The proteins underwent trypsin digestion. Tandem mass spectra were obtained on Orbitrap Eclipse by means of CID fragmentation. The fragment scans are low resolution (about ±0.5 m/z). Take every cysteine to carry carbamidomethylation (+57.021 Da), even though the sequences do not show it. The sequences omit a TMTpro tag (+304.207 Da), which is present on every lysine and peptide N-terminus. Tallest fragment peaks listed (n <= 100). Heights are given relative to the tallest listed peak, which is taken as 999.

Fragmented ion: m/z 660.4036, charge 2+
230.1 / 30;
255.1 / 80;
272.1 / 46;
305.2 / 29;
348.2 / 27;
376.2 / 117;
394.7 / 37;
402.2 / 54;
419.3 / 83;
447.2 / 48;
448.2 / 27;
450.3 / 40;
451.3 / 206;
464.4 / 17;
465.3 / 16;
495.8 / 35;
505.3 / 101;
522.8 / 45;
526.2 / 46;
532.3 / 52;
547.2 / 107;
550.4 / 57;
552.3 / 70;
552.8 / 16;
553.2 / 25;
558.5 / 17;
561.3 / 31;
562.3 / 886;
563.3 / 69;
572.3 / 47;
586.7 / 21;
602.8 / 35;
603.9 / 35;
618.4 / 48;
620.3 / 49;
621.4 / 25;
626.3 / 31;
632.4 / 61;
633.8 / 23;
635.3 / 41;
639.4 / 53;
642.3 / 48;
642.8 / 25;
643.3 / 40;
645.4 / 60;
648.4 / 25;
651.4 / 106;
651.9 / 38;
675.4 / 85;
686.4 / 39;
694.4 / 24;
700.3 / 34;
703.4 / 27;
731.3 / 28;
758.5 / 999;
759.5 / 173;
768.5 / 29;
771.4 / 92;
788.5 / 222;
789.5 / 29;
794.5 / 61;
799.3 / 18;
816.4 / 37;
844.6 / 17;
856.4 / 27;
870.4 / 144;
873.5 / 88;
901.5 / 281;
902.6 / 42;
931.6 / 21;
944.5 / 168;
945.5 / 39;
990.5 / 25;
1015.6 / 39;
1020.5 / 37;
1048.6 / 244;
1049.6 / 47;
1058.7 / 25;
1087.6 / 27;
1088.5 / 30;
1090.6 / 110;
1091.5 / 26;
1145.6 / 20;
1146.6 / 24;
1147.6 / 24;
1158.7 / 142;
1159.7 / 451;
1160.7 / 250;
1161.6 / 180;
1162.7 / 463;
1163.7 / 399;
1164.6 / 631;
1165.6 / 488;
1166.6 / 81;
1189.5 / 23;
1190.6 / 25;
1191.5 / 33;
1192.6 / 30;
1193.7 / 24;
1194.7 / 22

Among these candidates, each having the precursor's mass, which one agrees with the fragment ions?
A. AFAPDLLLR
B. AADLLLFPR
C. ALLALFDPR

B, peptide AADLLLFPR. Ion types: b and y; matched: 3 for A, 15 for B and 6 for C.

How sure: 99%
Annotation: 255.1 y2-NH3+ | 272.1 y2+ | 348.2 a1+ | 376.2 b1+ | 402.2 y3-NH3+ | 419.3 y3+ or a2+ | 447.2 b2+ | 532.3 y4+ | 562.3 b3+ | 563.3 b3+ isotope | 645.4 y5+ | 651.4 p-H2O++ | 675.4 b4+ | 758.5 y6+ | 759.5 y6+ isotope | 788.5 b5+ | 789.5 b5+ isotope | 873.5 y7+ | 901.5 b6+ | 902.6 b6+ isotope | 944.5 y8+ | 945.5 y8+ isotope | 1048.6 b7+ | 1049.6 b7+ isotope | 1145.6 b8+